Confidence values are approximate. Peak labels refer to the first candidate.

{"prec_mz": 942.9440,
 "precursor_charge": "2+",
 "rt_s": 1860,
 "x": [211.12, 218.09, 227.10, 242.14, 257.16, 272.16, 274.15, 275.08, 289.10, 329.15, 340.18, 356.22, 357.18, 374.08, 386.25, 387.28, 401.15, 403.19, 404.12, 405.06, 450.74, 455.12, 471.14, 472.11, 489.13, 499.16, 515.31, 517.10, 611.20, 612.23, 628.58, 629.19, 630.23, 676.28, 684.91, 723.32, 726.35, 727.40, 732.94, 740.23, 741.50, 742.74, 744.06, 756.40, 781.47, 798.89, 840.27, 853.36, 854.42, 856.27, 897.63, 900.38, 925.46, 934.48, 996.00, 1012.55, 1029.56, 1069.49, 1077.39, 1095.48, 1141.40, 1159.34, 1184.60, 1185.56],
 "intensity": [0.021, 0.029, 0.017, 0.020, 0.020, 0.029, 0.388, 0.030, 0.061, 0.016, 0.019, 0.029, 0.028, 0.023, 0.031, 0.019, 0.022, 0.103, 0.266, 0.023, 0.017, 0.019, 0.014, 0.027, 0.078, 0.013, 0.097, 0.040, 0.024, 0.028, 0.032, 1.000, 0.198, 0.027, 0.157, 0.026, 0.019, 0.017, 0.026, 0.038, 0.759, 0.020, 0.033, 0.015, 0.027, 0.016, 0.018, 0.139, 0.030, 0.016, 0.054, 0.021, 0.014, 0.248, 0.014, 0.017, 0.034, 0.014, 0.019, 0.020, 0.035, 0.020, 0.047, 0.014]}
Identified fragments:
y2 +VR: 274.15
y3 +E: 403.19
y5 +PE: 629.19
y7 +RD: 900.38
y8 +E: 1029.56
y11++ +PIE: 684.91
y12++ +I: 741.50
b2 +C(+57.02)G: 218.09
b3 +A: 289.10
b4 +D: 404.12
b5 +I: 517.10
y5-H2O: 611.20
y5-NH3: 612.23
a5: 489.13
y8++ or y4-NH3: 515.31
b4 13C: 405.06
y5 13C: 630.23
Leading candidate: C(+57.02)GADIPIEERDPEEVR
Confidence: 0.99
Other possibilities: none found
Modifications: carbamidomethylation on C1; Calculated monoisotopic mass: 1883.8683 Da; Mass error: +2.7 ppm; Matched intensity: 70%; Cleavages seen: 9 of 15; From protein: Methylthioribose-1-phosphate isomerase (mtnA, O31662); Protein positions: 283-298; Organism: Bacillus subtilis; Precursor neutral mass: 1883.873 Da

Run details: This one is from Bacillus subtilis subsp. subtilis NCIB 3610 = ATCC 6051 = DSM 10. Conditions of this sample: strain: NCIB 3610; material: pellicle biofilm cells; time: 32 h. The enzyme used for digestion was trypsin. Tandem mass spectra were obtained by HCD. MS2 resolution: low (0.5 m/z tolerance).